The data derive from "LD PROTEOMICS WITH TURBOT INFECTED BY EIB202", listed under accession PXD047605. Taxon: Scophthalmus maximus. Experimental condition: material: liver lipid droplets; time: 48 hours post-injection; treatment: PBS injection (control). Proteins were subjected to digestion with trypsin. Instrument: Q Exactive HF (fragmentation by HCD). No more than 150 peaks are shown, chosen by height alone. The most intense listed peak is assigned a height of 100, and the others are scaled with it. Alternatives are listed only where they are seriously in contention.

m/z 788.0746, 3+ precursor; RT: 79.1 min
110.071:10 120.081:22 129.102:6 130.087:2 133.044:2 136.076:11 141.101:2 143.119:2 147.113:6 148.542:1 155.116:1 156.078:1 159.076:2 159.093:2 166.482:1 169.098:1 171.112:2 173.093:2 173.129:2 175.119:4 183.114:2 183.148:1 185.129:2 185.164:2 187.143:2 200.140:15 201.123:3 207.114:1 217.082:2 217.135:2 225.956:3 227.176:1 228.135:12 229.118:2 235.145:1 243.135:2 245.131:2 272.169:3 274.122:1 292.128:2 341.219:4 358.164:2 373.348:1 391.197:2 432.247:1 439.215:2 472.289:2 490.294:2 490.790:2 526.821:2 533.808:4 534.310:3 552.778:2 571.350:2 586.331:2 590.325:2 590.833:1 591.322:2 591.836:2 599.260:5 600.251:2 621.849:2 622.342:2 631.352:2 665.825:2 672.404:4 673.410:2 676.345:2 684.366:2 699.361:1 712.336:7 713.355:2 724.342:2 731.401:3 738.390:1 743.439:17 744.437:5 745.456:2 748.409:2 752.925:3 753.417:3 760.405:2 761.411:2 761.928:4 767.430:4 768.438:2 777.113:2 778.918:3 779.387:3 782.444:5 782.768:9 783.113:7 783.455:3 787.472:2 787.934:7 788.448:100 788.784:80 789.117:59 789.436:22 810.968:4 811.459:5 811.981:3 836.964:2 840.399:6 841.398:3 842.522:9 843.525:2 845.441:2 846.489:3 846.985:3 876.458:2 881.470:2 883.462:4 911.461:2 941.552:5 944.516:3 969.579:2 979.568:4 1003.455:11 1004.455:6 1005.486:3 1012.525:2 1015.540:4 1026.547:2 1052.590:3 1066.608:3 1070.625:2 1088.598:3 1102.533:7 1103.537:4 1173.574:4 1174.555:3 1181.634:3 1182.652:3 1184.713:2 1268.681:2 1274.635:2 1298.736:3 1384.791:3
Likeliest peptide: NLIDKFPLFTAVYQIC(+57.02)YEK
Reliability: 99%
Elemental formula: C112H168N24O30S
Monoisotopic mass: 2361.2079 Da
Observed mass: 2361.202 Da
Order not shown by the fragments: N1-L2, D4-F6, P7-L8, Y17-E18
Peak assignments: immonium F (120.081) | y1-H2O+ (129.102) | y1-NH3+ (130.087) | immonium C(cam) (133.044) | immonium Y (136.076) | y1+ (147.113) | a2+ (200.140) | b2+ (228.135) | b3+ (341.219) | internal-DKF (391.197) | y3+ (439.215) | b10-H2O++ (586.331) | y4+ (599.260) | b11-H2O++ (621.849) | b11-NH3++ (622.342) | y5+ (712.336) | b6+ (731.401) | b13-H2O++ (752.925) | b13-NH3++ (753.417) | b13++ (761.928) | y6+ (840.399) | y6+ M+1 (841.398) | b8+ (941.552) | y7+ (1003.455) | y7+ M+1 (1004.455) | b9-H2O+ (1070.625) | b9+ (1088.598) | y8+ (1102.533) | y8+ M+1 (1103.537) | y9+ (1173.574) | y10+ (1274.635)